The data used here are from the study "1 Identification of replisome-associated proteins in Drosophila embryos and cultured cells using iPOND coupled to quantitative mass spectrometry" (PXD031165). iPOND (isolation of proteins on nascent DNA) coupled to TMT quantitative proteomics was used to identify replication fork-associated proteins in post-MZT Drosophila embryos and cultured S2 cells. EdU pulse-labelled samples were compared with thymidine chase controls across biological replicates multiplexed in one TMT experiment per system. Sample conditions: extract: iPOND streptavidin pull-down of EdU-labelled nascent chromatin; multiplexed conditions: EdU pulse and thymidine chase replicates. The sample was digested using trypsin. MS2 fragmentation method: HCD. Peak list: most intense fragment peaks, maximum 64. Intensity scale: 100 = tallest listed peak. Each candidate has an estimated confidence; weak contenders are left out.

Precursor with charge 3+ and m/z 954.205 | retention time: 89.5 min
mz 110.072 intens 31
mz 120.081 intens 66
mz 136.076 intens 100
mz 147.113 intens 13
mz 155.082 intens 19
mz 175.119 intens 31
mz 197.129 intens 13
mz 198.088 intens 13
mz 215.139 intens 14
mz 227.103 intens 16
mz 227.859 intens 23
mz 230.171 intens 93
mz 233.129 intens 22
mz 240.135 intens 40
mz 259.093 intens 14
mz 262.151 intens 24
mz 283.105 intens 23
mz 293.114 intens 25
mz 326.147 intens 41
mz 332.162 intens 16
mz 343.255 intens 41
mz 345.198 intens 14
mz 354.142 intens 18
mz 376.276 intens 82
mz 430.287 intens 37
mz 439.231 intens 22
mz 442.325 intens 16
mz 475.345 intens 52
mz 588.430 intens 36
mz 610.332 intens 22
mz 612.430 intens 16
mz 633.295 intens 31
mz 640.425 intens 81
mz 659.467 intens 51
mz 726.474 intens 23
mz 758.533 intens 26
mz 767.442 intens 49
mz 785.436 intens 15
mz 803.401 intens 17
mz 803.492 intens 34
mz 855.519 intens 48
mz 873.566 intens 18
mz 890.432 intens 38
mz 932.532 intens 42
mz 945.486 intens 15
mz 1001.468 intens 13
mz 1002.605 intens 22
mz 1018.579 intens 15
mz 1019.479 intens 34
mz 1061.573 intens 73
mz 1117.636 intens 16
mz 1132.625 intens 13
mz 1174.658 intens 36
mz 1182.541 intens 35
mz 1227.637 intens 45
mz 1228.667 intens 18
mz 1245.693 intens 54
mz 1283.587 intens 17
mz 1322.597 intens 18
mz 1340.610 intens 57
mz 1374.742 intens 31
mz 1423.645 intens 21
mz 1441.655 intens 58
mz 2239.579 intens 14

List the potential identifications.
LSPIYEELAEK[TMT6plex]LQDEDVAIVK[TMT6plex] 0.99

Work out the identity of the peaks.
y1	376.28
y2	475.35
y3	588.43
y4	659.47
y5	758.53
y6	873.57
y7	1002.61
y8	1117.64
y9	1245.69
b8	945.49
y9-NH3	1228.67
Imm-Y	136.08
tag ion	230.17

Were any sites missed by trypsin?
The enzyme failed to cut after K11, giving a count of 1.

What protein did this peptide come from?
Protein disulfide-isomerase (ERp60, Q3YMU0), residues 400 to 420.

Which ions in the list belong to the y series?
y1, y2, y3, y4, y5, y6, y7, y8 and y9.

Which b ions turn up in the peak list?
b8.